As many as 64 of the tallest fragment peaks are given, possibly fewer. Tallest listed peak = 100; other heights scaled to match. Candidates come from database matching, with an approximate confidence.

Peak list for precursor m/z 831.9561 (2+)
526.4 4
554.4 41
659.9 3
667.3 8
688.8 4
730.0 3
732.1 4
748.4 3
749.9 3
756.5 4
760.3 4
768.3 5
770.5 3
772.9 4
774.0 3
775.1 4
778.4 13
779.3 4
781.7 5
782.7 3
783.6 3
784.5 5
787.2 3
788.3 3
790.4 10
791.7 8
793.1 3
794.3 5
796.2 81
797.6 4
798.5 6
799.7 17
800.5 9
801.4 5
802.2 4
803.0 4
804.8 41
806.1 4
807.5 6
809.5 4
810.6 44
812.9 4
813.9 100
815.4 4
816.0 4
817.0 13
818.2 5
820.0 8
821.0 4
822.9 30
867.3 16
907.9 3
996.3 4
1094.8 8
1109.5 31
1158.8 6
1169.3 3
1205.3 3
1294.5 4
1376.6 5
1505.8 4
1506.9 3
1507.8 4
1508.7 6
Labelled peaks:
- 796.2: b6
- 554.4: b4 or y6
- 1109.5: y11
- 822.9: parent-H2O++
- 867.3: y9
- 778.4: b6-H2O
- 667.3: b5
- 768.3: a6
- 1376.6: y14
- 688.8: y14++
- 526.4: a4
Interpretation: [TMT6plex]-GPGLLEPTDAGGPPR
ID confidence: 0.99
Chemical formula: C70[13C]4H120N19[15N]O23
Monoisotopic mass: 1661.8940 Da
Precursor error: +2.2 ppm
Share of listed intensity explained: 36%
Bonds covered: 4 of 14
Species: Homo sapiens
Observed mass: 1661.898 Da

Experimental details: The sample was obtained from Homo sapiens. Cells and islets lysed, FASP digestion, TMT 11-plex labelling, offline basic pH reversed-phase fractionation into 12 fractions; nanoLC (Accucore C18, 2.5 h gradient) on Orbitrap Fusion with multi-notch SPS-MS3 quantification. Experimental condition: run type: fraction series; material: hiPSC-derived pancreatic endocrine cells and adult pancreatic islets (mixed in TMT pool); extract: basic pH reversed-phase peptide fraction. Digestion enzyme: trypsin. Instrument = Orbitrap Fusion; fragmentation = CID. Fragment m/z values are accurate only to about 0.5.